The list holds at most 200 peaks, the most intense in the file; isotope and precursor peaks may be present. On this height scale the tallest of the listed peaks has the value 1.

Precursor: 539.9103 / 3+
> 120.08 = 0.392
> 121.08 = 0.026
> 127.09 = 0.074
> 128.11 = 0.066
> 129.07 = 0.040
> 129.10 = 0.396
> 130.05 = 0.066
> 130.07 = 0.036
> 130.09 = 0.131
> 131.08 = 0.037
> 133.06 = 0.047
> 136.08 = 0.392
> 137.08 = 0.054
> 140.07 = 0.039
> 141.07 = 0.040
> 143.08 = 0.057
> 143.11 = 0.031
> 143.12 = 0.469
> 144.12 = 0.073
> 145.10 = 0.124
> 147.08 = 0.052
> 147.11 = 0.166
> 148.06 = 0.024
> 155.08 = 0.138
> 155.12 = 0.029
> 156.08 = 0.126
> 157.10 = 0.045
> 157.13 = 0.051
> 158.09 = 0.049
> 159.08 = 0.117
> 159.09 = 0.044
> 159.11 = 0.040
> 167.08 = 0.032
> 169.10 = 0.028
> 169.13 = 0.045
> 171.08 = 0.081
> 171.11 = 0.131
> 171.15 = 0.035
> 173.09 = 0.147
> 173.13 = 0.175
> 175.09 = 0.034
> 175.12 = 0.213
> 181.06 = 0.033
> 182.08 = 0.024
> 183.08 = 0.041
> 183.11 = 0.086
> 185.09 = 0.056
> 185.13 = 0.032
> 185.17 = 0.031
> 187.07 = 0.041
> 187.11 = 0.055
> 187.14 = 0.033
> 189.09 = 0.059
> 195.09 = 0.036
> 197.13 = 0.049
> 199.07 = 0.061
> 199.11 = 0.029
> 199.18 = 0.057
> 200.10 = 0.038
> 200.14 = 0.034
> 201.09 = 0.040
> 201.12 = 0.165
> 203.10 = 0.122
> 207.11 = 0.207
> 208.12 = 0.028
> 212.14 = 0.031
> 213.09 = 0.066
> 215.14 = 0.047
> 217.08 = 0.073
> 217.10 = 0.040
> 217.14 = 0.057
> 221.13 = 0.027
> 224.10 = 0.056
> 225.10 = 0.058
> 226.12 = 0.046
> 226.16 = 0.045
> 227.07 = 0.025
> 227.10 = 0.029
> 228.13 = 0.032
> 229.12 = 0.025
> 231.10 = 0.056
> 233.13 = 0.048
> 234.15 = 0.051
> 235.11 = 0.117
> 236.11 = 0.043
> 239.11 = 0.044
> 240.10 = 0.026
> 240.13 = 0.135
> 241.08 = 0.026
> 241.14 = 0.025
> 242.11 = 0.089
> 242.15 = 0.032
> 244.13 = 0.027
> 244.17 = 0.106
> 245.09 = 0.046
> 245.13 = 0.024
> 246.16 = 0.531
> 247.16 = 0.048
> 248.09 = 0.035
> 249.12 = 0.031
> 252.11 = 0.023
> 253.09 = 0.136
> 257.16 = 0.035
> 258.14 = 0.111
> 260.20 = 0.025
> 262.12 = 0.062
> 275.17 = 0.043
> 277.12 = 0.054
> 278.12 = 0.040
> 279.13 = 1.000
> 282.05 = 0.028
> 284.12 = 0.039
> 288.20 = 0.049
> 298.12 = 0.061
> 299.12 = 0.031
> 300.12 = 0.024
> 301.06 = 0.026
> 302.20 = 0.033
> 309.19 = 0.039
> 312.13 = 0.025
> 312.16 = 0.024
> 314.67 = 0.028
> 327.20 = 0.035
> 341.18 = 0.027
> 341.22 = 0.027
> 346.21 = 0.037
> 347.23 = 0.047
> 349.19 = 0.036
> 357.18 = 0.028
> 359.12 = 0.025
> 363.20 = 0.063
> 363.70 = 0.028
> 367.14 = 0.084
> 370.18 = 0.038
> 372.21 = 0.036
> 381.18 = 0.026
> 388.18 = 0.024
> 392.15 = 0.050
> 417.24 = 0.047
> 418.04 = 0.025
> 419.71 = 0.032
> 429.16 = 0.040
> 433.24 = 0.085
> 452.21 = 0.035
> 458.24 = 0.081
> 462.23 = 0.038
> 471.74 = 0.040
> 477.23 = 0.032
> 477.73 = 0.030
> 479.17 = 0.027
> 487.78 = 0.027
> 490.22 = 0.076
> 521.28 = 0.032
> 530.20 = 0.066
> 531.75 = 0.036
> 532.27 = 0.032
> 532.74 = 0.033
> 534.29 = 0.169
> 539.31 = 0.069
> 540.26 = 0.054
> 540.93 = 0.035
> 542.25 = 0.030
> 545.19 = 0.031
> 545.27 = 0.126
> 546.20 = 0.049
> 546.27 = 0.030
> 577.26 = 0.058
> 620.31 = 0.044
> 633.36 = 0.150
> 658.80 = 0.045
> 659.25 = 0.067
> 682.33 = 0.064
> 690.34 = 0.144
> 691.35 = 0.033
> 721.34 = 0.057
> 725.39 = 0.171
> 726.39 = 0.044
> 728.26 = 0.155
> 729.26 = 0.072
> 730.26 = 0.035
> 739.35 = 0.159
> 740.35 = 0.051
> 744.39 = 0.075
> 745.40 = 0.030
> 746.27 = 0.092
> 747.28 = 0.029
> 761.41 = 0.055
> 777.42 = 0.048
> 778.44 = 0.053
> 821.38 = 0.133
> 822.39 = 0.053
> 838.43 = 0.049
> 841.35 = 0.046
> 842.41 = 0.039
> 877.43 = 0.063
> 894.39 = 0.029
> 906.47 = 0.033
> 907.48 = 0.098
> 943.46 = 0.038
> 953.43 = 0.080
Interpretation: ATESFEDVGHSPDAR
Assignment confidence: 0.99
Theoretical neutral mass: 1616.7067 Da | Protein: Cytochrome b5 type B (Cyb5b, Q9CQX2) | Protein positions: 70-84 | Measured neutral mass: 1616.709 Da
Matched peaks:
- y1, 175.12
- y2, 246.16
- y4, 458.24
- y5, 545.27
- y6, 682.33
- y7, 739.35
- y7^2, 370.18
- y8, 838.43
- y8^2, 419.71
- y9, 953.43
- y9^2, 477.23
- y12^2, 658.80
- b2, 173.09
- y1-NH3, 158.09
- y7-H2O, 721.34
- y10-H2O^2, 532.74
- b2-H2O, 155.08
- b3-H2O, 284.12
- a2, 145.10
- FED internal, 392.15
- SFED internal, 479.17
- imm F, 120.08
- imm F+i, 121.08
- y2+i, 247.16
- y9^2+i, 477.73
- y5+i, 546.27
- y7+i, 740.35

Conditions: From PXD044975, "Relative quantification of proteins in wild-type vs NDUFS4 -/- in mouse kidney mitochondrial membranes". This sample is of Mus musculus origin. Sample conditions: material: kidney mitochondrial membranes; genotype: Ndufs4 knockout (-/-); health: Leigh syndrome model; time: age 4-5 weeks. The proteins had been digested by trypsin. Measured on Q Exactive HF (HCD).